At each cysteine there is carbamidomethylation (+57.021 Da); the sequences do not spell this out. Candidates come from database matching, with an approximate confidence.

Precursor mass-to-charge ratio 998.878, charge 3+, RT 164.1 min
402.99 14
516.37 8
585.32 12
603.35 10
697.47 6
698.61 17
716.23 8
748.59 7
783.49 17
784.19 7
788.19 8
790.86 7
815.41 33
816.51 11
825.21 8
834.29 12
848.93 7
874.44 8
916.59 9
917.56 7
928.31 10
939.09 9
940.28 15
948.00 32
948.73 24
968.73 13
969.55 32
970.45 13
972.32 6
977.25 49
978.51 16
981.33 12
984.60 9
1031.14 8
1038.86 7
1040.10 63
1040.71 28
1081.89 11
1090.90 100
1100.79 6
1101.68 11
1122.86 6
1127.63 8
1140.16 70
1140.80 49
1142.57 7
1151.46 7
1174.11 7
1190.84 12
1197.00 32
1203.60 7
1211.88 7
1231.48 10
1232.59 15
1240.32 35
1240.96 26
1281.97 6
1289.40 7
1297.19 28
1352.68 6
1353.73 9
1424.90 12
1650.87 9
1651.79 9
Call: (+43.01)-DMLLSLVTALDLTNTLDHVQNILSLAK (probable, 85%)
Modifications: carbamylation on the N-terminus; Molecular formula: C131H224N34O43S; Calculated monoisotopic mass: 2993.6107 Da; Matched intensity: 57%; Bonds covered: 14 of 26; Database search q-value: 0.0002; Protein's organism: Bacillus subtilis; Residues whose order the peaks leave open: D1-M2, A9-L10, D11-L12, N14-D17, H18-I22, S24-A26
Fragment assignments:
402.99	b3
516.37	b4
585.32	b5-H2O
603.35	b5
716.23	b6
783.49	y14++
815.41	b7
816.51	b7 iso1
834.29	y15++
916.59	b8
939.09	y17-H2O++
948.00	y17++
969.55	b9-H2O
970.45	b9-H2O iso1
1031.14	y19-H2O++
1040.10	y19++
1090.90	y20++
1100.79	b10
1122.86	y10
1140.16	y21++
1197.00	y22++
1232.59	b22++
1240.32	y23++
1289.40	b23++
1297.19	y24++
1353.73	y25++
1424.90	b26++

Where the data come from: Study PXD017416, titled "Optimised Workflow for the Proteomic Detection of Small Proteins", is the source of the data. The sample was obtained from Bacillus subtilis subsp. subtilis str. 168. The protease used was trypsin. Fragmentation was carried out by CID. Fragments were measured at unit resolution, so match them within 0.5 m/z.